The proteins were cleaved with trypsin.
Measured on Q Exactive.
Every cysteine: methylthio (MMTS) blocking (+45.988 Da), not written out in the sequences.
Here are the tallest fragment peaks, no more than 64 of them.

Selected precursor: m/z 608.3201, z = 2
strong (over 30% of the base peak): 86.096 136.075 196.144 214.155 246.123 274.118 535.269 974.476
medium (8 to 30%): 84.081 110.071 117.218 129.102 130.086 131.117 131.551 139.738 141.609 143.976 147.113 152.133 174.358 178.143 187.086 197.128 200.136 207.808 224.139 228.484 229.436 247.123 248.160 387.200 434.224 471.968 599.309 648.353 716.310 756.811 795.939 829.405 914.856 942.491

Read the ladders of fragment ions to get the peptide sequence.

A precursor at m/z 608.3201 with charge 2+ means a neutral mass of 1214.626 Da.

Series: y; read from: C-terminus; start: water plus a proton (19.018):
y1 147.113: +128.095 = K
y2 248.160: +101.047 = T
y(n) 434.224: +186.064 = a mass that would fit W, or A + D, or E + G
y(n) 535.269: +101.045 = T
y(n) 648.353: +113.084 = L/I
y(n) 974.476: +326.123 = tentatively Y + Y
From the last y ion to the intact peptide (MH+): 241.16 = a mass that would fit L/I + Q

Partial sequence: [gap 241.16][gap 326.123]LT[gap 186.064]TK. L is written for L/I.

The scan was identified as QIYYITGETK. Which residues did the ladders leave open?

The gap of 241.16 is QI, calculated 241.143.
The gap of 326.123 is YY, calculated 326.127.
The gap of 186.064 is GE, calculated 186.064.
Total: 1214.618 Da calculated, 1214.626 Da from the precursor.

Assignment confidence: high
Peak annotations: [(84.08, "imm. K-NH3"), (86.10, "imm. L/I"), (129.10, "y1-H2O"), (130.09, "y1-NH3"), (136.08, "imm. Y"), (147.11, "y1"), (214.16, "a2"), (224.14, "b2-H2O"), (248.16, "y2"), (387.20, "b3-H2O"), (434.22, "y4"), (535.27, "y5"), (599.31, "precursor-H2O²⁺"), (648.35, "y6"), (974.48, "y8")]